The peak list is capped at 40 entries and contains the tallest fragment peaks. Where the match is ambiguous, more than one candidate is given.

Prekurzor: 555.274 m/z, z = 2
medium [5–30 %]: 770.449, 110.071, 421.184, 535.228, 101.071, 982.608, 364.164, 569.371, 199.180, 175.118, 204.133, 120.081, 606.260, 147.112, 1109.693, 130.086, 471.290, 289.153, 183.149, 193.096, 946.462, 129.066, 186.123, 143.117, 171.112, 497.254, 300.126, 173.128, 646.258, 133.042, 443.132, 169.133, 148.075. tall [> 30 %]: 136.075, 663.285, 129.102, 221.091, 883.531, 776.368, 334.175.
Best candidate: YGLLGANGC[+57.0215]GK (0.99)
Modifications: carbamidomethylation on C9 | Theoretical neutral mass: 1108.5335 Da | Matched intensity: 73% | Precursor neutral mass: 1108.533 Da
Ion assignments: 101.071 is GA-CO internal | 129.066 is GA internal | 129.102 is y1-H2O | 130.086 is y1-NH3 | 133.042 is Imm-C(cam) | 136.075 is Imm-Y | 143.117 is GL-CO internal | 147.112 is y1 | 171.112 is GL internal | 186.123 is y2-H2O | 193.096 is a2 | 204.133 is y2 | 221.091 is b2 | 300.126 is GANG internal | 334.175 is b3 | 364.164 is y3 | 421.184 is y4 | 535.228 is y5 | 606.260 is y6 | 646.258 is y7-NH3 | 663.285 is y7 | 776.368 is y8

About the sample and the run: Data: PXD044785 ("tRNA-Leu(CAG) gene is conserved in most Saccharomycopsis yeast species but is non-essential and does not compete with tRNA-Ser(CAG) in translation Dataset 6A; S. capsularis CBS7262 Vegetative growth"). The sample originates from Saccharomycopsis capsularis. The sample: strain: CBS7262; material: cells; time: vegetative growth, 3 days; medium: YPD agar. Proteolysis: trypsin. MS used: Q Exactive. Where isotope peaks gave a fragment's charge, it was converted to its singly charged m/z.